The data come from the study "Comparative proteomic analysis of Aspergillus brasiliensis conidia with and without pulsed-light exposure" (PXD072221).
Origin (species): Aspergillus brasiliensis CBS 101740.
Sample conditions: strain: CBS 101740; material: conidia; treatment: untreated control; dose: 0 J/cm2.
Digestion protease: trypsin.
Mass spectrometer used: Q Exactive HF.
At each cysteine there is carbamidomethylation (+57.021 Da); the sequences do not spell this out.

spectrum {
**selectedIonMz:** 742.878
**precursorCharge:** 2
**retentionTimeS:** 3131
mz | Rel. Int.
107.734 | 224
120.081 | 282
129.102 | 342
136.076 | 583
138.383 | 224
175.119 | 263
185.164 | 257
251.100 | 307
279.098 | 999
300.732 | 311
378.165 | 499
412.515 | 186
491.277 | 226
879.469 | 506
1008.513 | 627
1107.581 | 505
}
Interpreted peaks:
y(1)-H2O: 129.102
imm Y: 136.076
a(2): 251.100
b(2): 279.098
b(3): 378.165
y(5): 491.277
y(9): 879.469
y(10): 1008.513
y(11): 1107.581
Assignment: YDVVESTSLGSLSK (90%)
Mods: none; Chemical formula: C64H105N15O25; Backbone bonds with an ion: 5 of 13; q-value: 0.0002; Protein: NADH-ubiquinone oxidoreductase 78 kDa subunit, mitochondrial (ASPBRDRAFT_131030, A0A1L9UC52); Position in protein: 658-671; Precursor neutral mass: 1483.741 Da